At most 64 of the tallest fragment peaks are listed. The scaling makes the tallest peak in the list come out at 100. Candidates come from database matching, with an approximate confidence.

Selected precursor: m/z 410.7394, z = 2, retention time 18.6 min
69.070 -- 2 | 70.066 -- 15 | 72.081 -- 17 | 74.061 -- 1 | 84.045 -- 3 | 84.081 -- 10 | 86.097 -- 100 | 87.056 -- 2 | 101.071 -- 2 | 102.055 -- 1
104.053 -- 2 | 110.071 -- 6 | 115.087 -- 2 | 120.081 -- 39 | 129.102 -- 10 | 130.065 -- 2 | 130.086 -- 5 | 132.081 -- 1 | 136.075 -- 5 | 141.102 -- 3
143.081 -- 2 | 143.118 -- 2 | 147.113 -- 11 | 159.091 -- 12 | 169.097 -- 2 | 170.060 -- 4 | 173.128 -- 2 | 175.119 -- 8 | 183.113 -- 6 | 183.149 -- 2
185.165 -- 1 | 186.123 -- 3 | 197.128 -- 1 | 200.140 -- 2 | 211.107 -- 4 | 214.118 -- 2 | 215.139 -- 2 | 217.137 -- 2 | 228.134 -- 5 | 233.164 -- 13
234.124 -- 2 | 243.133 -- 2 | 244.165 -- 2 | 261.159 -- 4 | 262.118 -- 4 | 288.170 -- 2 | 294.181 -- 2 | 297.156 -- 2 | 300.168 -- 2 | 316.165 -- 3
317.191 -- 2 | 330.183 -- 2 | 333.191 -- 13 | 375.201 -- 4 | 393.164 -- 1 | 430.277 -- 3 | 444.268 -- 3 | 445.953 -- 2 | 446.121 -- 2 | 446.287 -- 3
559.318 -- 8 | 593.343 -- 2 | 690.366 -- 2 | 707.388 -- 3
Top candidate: unassigned
Precursor neutral mass: 819.464 Da

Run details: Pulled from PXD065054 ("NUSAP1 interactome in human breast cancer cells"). Organism of origin: Homo sapiens. The enzyme used for digestion was trypsin. MS2 spectra: HCD, acquired on Q Exactive HF.